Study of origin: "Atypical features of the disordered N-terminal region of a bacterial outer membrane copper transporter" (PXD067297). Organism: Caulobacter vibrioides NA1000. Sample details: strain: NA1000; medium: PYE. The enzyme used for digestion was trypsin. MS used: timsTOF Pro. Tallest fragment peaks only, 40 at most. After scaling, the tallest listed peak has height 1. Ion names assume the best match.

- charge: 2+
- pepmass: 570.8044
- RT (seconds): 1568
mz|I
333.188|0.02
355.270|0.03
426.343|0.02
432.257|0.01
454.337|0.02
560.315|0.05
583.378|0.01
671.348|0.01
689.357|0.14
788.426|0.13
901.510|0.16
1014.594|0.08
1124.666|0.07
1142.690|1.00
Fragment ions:
m/z 671.348: y6
Proposed sequence: VELQIDNGPR 0.60; or something unlisted 0.40